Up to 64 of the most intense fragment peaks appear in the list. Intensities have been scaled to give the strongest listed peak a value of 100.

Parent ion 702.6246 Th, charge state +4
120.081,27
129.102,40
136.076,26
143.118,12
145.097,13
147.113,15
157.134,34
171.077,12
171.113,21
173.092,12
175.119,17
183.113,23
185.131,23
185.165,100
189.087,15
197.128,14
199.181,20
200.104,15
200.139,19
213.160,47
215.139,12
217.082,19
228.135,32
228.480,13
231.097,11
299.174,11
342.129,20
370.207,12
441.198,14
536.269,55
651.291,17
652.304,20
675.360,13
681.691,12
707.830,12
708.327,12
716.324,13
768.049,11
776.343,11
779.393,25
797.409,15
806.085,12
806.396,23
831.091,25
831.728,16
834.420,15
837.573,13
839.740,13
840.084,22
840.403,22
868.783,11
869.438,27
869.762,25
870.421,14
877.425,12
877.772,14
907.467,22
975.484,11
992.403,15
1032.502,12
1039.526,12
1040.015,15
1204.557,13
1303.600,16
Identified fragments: 129.102 = b2++; 806.396 = y16-H2O++; 652.304 = y13++; 1303.600 = y13; 147.113 = y1; 708.327 = y14-NH3++ isotope; 707.830 = y14-NH3++; 1032.502 = y10; 975.484 = y9
Candidates:
1. KKPALVSIPEDVVQAEAGGMHTVCLSK, probability 60%

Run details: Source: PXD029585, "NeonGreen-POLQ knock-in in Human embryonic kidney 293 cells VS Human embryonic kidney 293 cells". Sample origin: Homo sapiens. Experimental condition: strain: HEK-293T; material: nuclear extract; extract: mNeonGreen-Trap immunoprecipitation. The proteins had been digested by trypsin. Instrument: Orbitrap Exploris 480; fragmentation: HCD.